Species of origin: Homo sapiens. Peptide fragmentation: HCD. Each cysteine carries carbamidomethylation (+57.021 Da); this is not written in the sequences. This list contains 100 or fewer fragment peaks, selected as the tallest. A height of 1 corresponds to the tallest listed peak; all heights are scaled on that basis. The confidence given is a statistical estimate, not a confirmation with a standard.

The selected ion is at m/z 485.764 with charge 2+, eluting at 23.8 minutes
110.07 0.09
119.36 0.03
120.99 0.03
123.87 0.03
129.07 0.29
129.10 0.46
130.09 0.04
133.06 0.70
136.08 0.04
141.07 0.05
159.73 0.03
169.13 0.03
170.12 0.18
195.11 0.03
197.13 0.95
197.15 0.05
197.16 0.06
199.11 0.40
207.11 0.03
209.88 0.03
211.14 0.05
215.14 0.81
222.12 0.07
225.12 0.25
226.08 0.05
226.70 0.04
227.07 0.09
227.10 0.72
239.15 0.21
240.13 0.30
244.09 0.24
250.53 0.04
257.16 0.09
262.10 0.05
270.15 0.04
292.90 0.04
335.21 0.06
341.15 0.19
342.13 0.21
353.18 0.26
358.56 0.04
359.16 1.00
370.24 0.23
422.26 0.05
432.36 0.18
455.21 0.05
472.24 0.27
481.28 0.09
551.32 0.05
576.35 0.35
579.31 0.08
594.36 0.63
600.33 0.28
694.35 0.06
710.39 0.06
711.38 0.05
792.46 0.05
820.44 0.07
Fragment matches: 133.06 (y(1)), 199.11 (internal-PE-CO), 211.14 (internal-LP), 215.14 (a(2)), 225.12 (b(2)-H2O), 227.10 (internal-PE), 244.09 (y(2)-H2O), 257.16 (internal-QK), 262.10 (y(2)), 341.15 (y(3)-H2O), 342.13 (y(3)-NH3), 353.18 (b(3)-H2O), 359.16 (y(3)), 370.24 (internal-IQK), 455.21 (y(4)-NH3), 472.24 (y(4)), 481.28 (b(4)-H2O), 594.36 (b(5)-H2O), 600.33 (y(5)), 710.39 (y(6)-H2O)
ID: EIQKLPEN (firm)
Elemental formula: C42H71N11O15
Share of listed intensity explained: 60%
Protein: ERO1-like protein beta (ERO1B, Q86YB8)
Neutral mass: 969.513 Da
Residues whose order the peaks leave open: E1-Q3